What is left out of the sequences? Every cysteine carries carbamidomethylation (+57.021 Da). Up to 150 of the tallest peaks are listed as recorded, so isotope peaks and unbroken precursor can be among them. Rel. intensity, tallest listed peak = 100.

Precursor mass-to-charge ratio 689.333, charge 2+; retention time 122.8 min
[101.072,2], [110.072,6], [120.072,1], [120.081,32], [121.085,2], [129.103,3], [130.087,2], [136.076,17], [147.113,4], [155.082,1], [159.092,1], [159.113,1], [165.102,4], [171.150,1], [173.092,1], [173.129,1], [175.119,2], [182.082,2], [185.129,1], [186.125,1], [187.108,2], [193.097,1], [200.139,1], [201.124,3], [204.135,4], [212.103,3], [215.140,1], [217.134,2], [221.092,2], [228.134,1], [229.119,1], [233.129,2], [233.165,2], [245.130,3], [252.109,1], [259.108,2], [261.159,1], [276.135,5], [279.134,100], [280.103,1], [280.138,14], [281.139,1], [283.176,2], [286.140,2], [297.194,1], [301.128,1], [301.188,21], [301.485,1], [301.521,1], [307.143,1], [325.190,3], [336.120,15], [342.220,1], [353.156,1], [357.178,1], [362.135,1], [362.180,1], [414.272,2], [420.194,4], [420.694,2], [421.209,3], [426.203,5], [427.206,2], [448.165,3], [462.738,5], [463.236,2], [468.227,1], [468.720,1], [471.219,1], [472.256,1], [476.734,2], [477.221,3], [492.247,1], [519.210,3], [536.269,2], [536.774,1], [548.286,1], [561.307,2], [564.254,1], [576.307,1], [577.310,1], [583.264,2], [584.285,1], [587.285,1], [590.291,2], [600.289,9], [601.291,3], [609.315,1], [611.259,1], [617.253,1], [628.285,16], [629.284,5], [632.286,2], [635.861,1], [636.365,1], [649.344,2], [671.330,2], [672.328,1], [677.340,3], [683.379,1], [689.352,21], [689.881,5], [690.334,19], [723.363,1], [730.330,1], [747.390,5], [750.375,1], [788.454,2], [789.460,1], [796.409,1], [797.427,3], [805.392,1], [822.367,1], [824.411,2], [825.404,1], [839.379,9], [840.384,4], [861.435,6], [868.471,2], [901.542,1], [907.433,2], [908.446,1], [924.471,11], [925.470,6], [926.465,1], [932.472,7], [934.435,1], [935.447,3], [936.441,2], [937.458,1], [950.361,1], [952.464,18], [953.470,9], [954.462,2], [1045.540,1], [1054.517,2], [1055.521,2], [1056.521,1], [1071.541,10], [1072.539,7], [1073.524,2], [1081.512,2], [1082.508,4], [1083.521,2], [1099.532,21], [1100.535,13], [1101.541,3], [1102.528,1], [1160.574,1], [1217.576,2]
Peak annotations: Q immonium at 101.072, H immonium at 110.072, F immonium at 120.081, F immonium iso1 at 121.085, Y immonium at 136.076, y1 at 182.082, int NI-CO at 200.139, int PN at 212.103, int FP-CO at 217.134, int NI at 228.134, int IF-CO at 233.165, int FP at 245.130, int NH at 252.109, b2-NH3 at 259.108, int IF at 261.159, b2 at 276.135, y2 at 279.134, y2 iso1 at 280.138, y2 iso2 at 281.139, int PNI at 325.190, int TNH at 353.156, b7^2 at 420.194, b7^2 iso1 at 420.694, y3 at 426.203, y3 iso1 at 427.206, b8-NH3^2 at 468.227, int PNIF at 472.256, b8^2 at 476.734, a5 at 600.289, a5 iso1 at 601.291, b5-NH3 at 611.259, b5 at 628.285, b5 iso1 at 629.284, b7 at 839.379, b7 iso1 at 840.384, a8 at 924.471, a8 iso1 at 925.470, a8 iso2 at 926.465, b8 at 952.464, b8 iso1 at 953.470, a9 at 1071.541, a9 iso1 at 1072.539, b9-NH3 at 1082.508, b9 at 1099.532, b9 iso1 at 1100.535, b9 iso2 at 1101.541, y9 at 1102.528
Plausible peptides:
  FQTNHPNIFPY [0.99]
Modifications: none; Chemical formula: C66H88N16O17; Monoisotopic mass: 1376.6513 Da; Specificity: one end was not made by the enzyme; Order not shown by the fragments: F1-Q2, T3-H5, P6-N7

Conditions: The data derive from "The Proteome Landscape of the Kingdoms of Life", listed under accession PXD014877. The digest was prepared with trypsin. Peptides were fragmented with HCD and the spectra were recorded on Q Exactive.